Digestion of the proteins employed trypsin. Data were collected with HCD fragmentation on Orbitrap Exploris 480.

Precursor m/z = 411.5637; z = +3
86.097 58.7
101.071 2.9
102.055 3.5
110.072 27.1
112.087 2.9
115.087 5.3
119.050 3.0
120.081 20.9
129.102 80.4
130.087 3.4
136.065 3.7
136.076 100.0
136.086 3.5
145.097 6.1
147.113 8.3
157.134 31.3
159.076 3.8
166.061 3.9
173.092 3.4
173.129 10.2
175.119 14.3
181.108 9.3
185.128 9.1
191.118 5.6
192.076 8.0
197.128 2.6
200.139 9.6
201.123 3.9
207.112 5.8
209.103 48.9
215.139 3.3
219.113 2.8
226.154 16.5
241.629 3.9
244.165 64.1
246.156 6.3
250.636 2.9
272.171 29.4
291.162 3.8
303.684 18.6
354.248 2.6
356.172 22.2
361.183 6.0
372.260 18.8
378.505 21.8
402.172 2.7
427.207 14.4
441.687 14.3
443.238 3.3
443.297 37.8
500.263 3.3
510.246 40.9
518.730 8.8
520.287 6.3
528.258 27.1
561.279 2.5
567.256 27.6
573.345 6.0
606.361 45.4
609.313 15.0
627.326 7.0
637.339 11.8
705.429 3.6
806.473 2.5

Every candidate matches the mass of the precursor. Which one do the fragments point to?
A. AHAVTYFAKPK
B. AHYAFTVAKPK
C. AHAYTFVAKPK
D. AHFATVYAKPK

Which one? D, AHFATVYAKPK.

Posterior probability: 99%
Peak annotations:
110.072  H immonium
120.081  F immonium
129.102  y(1)-H2O
130.087  y(1)-NH3
136.076  Y immonium
145.097  int(AT-CO)
147.113  y(1)
173.092  int(AT)
173.129  int(TV-CO)
181.108  a(2)
191.118  int(FA-CO)
200.139  int(AK)
201.123  int(TV)
209.103  b(2)
219.113  int(FA)
226.154  y(2)-H2O
244.165  y(2)
303.684  y(5)++
354.248  y(3)-H2O
356.172  b(3)
372.260  y(3)
427.207  b(4)
443.297  y(4)
500.263  a(5)
510.246  b(5)-H2O
528.258  b(5)
606.361  y(5)
609.313  b(6)-H2O
627.326  b(6)
705.429  y(6)
806.473  y(7)